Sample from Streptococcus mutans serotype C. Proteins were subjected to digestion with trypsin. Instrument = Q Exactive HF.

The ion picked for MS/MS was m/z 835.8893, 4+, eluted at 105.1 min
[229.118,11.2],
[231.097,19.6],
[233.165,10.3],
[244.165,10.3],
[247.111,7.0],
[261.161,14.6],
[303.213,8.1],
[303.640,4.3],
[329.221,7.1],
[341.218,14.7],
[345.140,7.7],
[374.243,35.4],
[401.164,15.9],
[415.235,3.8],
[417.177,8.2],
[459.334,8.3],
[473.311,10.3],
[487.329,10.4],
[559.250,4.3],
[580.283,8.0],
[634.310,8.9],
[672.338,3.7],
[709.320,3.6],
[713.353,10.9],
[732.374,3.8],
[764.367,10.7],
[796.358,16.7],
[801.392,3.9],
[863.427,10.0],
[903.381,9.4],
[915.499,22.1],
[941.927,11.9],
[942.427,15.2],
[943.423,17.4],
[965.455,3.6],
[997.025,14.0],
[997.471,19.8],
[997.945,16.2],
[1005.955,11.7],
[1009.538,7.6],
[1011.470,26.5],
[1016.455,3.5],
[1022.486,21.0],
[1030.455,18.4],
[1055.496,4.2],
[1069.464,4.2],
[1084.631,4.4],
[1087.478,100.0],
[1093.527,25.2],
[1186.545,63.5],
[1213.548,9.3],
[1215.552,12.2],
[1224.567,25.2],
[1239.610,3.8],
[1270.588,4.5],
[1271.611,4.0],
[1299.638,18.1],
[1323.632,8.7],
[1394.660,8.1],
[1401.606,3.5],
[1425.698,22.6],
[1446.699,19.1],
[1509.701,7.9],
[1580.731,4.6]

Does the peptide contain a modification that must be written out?
None.

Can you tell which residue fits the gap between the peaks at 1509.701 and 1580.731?
A difference of 71.030 is observed; it matches alanine (A), residue mass 71.037.

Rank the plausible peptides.
1) TENPGFDAALNTVQSSQADAVMAGMSITDDRK	99%

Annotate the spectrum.
1093.527 y10, 1224.567 y11, 1022.486 y9, 231.097 b2, 942.427 y18++ 13C, 941.927 y18++, 1005.955 y19++, 903.381 b9, 1213.548 b12-H2O, 634.310 y5, 1323.632 y12, 417.177 int(PGFD), 1394.660 y13, 303.213 y2, 1509.701 y14, 345.140 b3, 1580.731 y15, 559.250 int(PGFDAA), 1055.496 y20++, 965.455 y8, 1016.455 b10

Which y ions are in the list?
y2, y5, y8, y9, y10, y11, y12, y13, y14, y15, y18, y19 and y20.

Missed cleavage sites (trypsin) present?
It contains 1, located after R31.

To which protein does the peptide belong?
ABC transporter substrate-binding protein/permease (IGS65_004085, A0AAX1K5A2), residues 316 to 347.